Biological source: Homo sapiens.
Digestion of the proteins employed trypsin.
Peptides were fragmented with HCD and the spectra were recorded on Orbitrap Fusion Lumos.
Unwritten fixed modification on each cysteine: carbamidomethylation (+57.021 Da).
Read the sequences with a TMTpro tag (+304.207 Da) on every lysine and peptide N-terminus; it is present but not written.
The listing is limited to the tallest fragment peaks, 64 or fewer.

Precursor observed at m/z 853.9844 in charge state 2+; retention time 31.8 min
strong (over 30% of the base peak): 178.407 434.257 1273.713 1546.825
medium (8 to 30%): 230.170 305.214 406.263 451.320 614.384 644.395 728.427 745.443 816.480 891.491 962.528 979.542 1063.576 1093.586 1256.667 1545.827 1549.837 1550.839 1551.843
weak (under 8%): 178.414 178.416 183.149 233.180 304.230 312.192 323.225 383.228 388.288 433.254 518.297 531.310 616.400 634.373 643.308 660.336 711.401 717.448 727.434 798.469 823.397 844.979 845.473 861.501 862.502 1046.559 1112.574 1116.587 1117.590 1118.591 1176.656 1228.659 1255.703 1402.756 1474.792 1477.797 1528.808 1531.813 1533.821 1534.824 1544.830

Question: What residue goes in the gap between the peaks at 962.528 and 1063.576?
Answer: They sit 101.048 apart, and that matches threonine (T) (residue mass 101.048).

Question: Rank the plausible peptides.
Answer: EPLTAYNYK [near certain, 99%]

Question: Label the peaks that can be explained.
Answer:
intact tag 305.21
internal-PLT 312.19
internal-PLTA 383.23
a1 406.26
b1 434.26
y1 451.32
b2 531.31
y2 614.38
a3 616.40
b3 644.40
internal-PLTAYN 660.34
y3-NH3 711.40
a4 717.45
b4-H2O 727.43
y3 728.43
b4 745.44
b5-H2O 798.47
b5 816.48
precursor-H2O 2+ 844.98
precursor-NH3 2+ 845.47
y4 891.49
y5 962.53
b6 979.54
y6-NH3 1046.56
y6 1063.58
b7 1093.59
y7 1176.66
y8-H2O 1255.70
y8 1273.71

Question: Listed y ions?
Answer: y1, y2, y3, y4, y5, y6, y7 and y8.

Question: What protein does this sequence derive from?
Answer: Multiple inositol polyphosphate phosphatase 1 (MINPP1, Q9UNW1), residues 388 to 396.

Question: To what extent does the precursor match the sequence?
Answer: The deviation from the calculated m/z of 853.9841 is +0.4 ppm.